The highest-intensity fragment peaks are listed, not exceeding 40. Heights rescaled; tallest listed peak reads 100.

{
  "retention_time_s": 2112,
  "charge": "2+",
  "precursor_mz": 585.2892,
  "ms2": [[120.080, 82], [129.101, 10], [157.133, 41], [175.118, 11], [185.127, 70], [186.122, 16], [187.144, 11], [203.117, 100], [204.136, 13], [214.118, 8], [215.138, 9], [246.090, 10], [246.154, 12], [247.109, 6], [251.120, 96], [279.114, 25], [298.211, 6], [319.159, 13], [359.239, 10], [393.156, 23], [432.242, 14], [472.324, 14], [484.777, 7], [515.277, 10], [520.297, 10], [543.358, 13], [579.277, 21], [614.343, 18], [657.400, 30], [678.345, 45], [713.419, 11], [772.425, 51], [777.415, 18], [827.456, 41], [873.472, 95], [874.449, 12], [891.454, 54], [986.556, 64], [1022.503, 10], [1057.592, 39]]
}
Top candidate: FMNVVM[Oxidation]LDGK
Probability correct: 99%
Mods: oxidation on M6
Chemical formula: C51H84N12O15S2
Theoretical neutral mass: 1168.5621 Da
Precursor mass error: +1.5 ppm
Precursor neutral mass: 1168.564 Da
Residues whose order the peaks leave open: D8-K10
Fragment ions:
y3: 319.159
y4: 432.242
y5: 579.277
y6: 678.345
y7: 777.415
y8: 891.454
y9: 1022.503
b2: 279.114
b3: 393.156
y1-H2O: 129.101
y2-H2O: 186.122
y5-CH4SO: 515.277
y6-CH4SO: 614.343
y7-CH4SO: 713.419
y8-CH4SO: 827.456
a2: 251.120
Imm-F: 120.080

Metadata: The proteins underwent trypsin digestion. Mass spectrometer Orbitrap Exploris 480, fragmentation HCD.